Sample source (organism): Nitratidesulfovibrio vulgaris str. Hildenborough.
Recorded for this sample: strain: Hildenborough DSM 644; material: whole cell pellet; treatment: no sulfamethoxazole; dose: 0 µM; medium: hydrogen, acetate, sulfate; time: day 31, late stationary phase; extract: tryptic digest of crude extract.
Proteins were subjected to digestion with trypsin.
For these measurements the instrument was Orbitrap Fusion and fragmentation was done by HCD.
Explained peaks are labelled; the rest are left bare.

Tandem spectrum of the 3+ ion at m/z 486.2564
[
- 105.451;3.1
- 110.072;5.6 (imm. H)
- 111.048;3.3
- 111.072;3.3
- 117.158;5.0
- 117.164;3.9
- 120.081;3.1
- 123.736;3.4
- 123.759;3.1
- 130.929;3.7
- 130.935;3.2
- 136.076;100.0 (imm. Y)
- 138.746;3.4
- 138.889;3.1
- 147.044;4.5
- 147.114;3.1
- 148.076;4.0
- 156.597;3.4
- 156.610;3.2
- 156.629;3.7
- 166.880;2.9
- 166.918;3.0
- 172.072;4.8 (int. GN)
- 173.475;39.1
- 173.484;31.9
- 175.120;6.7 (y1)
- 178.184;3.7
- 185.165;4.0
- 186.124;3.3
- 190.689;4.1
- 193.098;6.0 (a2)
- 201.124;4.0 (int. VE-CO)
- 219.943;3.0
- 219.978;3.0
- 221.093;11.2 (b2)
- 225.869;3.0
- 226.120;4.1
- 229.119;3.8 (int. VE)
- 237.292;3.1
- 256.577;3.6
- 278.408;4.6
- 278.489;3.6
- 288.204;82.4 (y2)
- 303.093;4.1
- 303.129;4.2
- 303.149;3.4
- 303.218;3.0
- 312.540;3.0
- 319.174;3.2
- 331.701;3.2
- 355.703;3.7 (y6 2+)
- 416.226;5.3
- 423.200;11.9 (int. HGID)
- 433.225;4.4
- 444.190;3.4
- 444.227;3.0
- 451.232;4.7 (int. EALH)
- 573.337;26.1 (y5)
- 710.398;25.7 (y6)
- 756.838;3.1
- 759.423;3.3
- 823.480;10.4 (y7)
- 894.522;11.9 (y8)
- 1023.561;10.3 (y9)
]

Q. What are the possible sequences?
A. YGNVEALHGIDIR
Conf.: 0.99

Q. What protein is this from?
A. Branched-chain amino acid ABC transporter, ATP-binding protein (DVU_0716, Q72E63), residues 12 to 24.